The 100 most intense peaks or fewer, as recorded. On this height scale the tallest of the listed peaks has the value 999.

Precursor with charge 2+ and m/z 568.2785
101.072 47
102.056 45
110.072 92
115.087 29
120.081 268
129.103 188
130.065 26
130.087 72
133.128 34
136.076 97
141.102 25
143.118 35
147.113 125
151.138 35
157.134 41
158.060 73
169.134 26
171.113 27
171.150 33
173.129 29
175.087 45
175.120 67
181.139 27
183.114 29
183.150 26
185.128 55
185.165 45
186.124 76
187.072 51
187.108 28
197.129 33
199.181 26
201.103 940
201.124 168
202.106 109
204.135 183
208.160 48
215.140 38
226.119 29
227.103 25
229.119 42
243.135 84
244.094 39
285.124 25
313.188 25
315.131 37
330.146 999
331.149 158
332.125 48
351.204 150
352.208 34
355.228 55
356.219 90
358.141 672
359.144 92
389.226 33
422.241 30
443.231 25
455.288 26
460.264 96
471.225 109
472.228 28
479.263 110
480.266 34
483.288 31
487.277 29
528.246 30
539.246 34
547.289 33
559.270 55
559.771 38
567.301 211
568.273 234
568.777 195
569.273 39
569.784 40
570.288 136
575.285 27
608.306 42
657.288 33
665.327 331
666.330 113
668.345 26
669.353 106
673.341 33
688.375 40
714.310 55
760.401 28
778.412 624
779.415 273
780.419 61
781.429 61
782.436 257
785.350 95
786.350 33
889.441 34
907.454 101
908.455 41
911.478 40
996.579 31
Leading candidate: (+42.01)-WELGEGAFGK (prob. 0.99)
Modifications: acetylation on the N-terminus
Elemental formula: C53H74N12O16
Mass error: +6.9 ppm
Matched intensity: 73%
Protein match: High affinity nerve growth factor receptor (NTRK1, P04629)
Position in protein: 514-523
Protein's organism: Homo sapiens
Measured neutral mass: 1134.542 Da
Interpreted peaks:
* 102.056 = imm. E
* 120.081 = imm. F
* 129.103 = y1-H2O
* 130.087 = y1-NH3
* 143.118 = int. LG-CO
* 147.113 = y1
* 171.113 = int. LG
* 186.124 = y2-H2O
* 187.072 = int. GE
* 187.108 = y2-NH3
* 201.103 = a1
* 202.106 = a1 iso1
* 204.135 = y2
* 215.140 = int. EL-CO
* 243.135 = int. EL
* 244.094 = int. GEG
* 315.131 = int. GEGA
* 330.146 = a2
* 331.149 = a2 iso1
* 351.204 = y3
* 352.208 = y3 iso1
* 358.141 = b2
* 359.144 = b2 iso1
* 422.241 = y4
* 443.231 = a3
* 471.225 = b3
* 472.228 = b3 iso1
* 479.263 = y5
* 480.266 = y5 iso1
* 528.246 = b4
* 559.270 = p-H2O^2
* 559.771 = p-H2O^2 iso1
* 568.273 = p^2
* 568.777 = p^2 iso1
* 569.273 = p^2 iso2
* 608.306 = y6
* 657.288 = b5
* 665.327 = y7
* 666.330 = y7 iso1
* 714.310 = b6
* 760.401 = y8-H2O
* 778.412 = y8
* 779.415 = y8 iso1
* 780.419 = y8 iso2
* 781.429 = y8 iso3
* 785.350 = b7
* 786.350 = b7 iso1
* 889.441 = y9-H2O
* 907.454 = y9
* 908.455 = y9 iso1

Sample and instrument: In terms of species, the sample is from Homo sapiens. Triple SILAC (Lys0/Arg0, Lys4/Arg6, Lys8/Arg10) labelling; phosphopeptides enriched by SCX fractionation with TiO2 or by phosphotyrosine immunoprecipitation; proteome fractionated into 10 fractions; TrkA interactome pull-down; LC-MS/MS on Q Exactive. Proteolytic enzyme: trypsin. Fragmentation method: HCD.